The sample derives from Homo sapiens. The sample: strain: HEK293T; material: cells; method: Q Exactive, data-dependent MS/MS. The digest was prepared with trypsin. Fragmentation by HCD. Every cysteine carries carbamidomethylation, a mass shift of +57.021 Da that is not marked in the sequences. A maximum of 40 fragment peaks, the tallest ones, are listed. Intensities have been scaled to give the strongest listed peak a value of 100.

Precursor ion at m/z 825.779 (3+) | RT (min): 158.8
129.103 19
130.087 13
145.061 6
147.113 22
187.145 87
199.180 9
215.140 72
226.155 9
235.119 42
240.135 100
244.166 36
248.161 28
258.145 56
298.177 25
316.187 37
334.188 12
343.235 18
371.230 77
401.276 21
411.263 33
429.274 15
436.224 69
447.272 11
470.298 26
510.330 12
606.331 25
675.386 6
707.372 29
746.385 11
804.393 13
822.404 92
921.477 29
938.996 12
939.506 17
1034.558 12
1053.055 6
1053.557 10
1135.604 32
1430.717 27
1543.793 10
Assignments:
129.10 → y1-H2O
130.09 → y1-NH3
145.06 → b1
147.11 → y1
226.16 → y2-H2O
240.14 → b2-H2O
244.17 → y2
258.15 → b2
334.19 → PHV internal
343.24 → a3
371.23 → b3
447.27 → PHVI internal
470.30 → b4
746.39 → y6
939.00 → y16++
939.51 → y16++ 13C
1053.06 → y18++
1053.56 → y18++ 13C
1430.72 → y12
1543.79 → y13
Candidate: [+43.0058]-TLIVEPHVIPNRGPYPYNQPK
Confidence: near certain
Modifications: carbamylation on the N-terminus
Share of listed intensity explained: 42%
Bonds covered: 10 of 20
Source protein: RNA helicase aquarius (AQR, O60306)
Location: 776-796
Protein's organism: Homo sapiens